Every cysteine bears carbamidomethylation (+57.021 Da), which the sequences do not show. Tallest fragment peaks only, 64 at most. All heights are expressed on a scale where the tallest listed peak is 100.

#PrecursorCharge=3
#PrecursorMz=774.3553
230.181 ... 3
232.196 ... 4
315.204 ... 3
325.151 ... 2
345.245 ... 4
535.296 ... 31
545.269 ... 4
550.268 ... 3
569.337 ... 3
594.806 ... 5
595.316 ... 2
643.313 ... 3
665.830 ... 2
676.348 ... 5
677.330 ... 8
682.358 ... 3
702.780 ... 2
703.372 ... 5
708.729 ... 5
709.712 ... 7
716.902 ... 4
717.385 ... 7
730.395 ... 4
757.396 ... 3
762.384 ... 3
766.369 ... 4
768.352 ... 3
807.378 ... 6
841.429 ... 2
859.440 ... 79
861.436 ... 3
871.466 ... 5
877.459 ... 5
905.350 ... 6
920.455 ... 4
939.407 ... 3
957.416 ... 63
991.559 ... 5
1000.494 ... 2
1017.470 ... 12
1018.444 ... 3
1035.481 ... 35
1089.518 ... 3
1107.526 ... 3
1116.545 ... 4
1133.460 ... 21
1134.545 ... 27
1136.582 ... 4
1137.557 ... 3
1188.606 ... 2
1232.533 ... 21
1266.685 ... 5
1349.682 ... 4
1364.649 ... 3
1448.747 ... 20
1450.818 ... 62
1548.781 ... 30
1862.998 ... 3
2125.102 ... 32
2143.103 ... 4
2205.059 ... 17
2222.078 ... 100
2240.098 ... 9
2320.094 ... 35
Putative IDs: {"S[Phospho]R[Label:13C(6)]SGSSQELDVK[Label:2H(4)]PSAS[Phospho]PQER[Label:13C(6)]": "speculative, 30%", "SR[Label:13C(6)]S[Phospho]GSSQELDVK[Label:2H(4)]PSAS[Phospho]PQER[Label:13C(6)]": "speculative, 15%", "SR[Label:13C(6)]SGSS[Phospho]QELDVK[Label:2H(4)]PSAS[Phospho]PQER[Label:13C(6)]": "speculative, 15%", "SR[Label:13C(6)]SGS[Phospho]SQELDVK[Label:2H(4)]PSAS[Phospho]PQER[Label:13C(6)]": "speculative, 15%"}
Same sequence; the site is what is uncertain.
Observed mass: 2320.044 Da
Peak labels, taking the likeliest candidate: int K[Label:2H(4)]P (230.181) | int VK[Label:2H(4)] (232.196) | y4 (535.296) | y9++ (545.269) | b6-H3PO4 (550.268) | y10++ (594.806) | y11-H2O++ (643.313) | y7-H3PO4 (762.384) | prec-H2O+++ (768.352) | b8-H3PO4 (807.378) | y8-H3PO4 (859.440) | b8 (905.350) | b9-H3PO4 (920.455) | y8-H2O (939.407) | y8 (957.416) | y9-H3PO4 (991.559) | b10-H3PO4 (1035.481) | b10 (1133.460) | b11-H3PO4 (1134.545) | y10 (1188.606) | b11 (1232.533) | b12-H3PO4 (1266.685) | b12 (1364.649)

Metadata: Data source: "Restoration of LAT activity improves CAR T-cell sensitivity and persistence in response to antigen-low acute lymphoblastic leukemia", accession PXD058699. Species: Homo sapiens. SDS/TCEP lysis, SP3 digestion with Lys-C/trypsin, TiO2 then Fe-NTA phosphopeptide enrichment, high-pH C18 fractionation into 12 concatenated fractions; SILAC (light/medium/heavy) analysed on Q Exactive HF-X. The proteins had been digested by trypsin. Acquired on Q Exactive HF-X. Fragment peaks have been charge-reduced to 1+ wherever their charge could be determined.